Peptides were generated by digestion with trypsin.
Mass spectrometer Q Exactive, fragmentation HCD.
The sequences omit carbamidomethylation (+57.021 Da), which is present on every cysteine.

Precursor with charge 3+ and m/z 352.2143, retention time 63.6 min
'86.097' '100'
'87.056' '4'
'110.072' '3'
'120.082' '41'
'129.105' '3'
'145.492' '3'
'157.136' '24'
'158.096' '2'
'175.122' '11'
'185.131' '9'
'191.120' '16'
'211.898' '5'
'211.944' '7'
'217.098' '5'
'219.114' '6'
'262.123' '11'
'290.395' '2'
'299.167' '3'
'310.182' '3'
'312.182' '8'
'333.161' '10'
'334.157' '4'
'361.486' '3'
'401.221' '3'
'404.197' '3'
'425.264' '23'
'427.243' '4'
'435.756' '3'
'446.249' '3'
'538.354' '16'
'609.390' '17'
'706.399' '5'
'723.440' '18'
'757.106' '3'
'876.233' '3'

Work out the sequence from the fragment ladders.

From precursor m/z 352.2143 and charge 3+, the neutral mass comes to 1053.621 Da.

y series from the C-terminal end, starting value H2O + H+ (19.018):
y1 175.122: +156.104 = R
y2 312.182: +137.060 = H
y3 425.264: +113.082 = L/I
y4 538.354: +113.090 = L/I
y5 609.390: +71.036 = A
y6 723.440: +114.050 = N
Gap from the last y ion to MH+: 331.19 = residues not identified by this step

b ladder from the N-terminus, baseline proton = 1.007:
b2 185.131: +184.124 = a gap that may be A + L/I (this step gives no order)
b4 446.249: +261.118 = a gap that may be F + N (this step gives no order)

Given the precursor mass, the b ion at 185.131 and the y ion at 723.440 break bonds that are 147.06 apart: F

The steps fix [184.124]FNALLHR, where a mass stands for residues that they leave open. Read L as L or I.

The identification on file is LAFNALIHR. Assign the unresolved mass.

184.124 = LA (calculated 184.121)
Calculated mass 1053.608 Da; observed 1053.621 Da.

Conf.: 99%
Peaks accounted for: 175.122 y1+, 312.182 y2+, 425.264 y3+, 538.354 y4+, 609.390 y5+, 723.440 y6+, 435.756 y7++, 185.131 b2+, 446.249 b4+, 158.096 y1-NH3+, 706.399 y6-NH3+, 427.243 y7-NH3++, 157.136 a2+, 191.120 internal-AF-CO, 219.114 internal-AF, 262.123 internal-FN, 333.161 internal-AFN, 404.197 internal-AFNA, 86.097 Imm-L/I, 87.056 Imm-N, 110.072 Imm-H, 120.082 Imm-F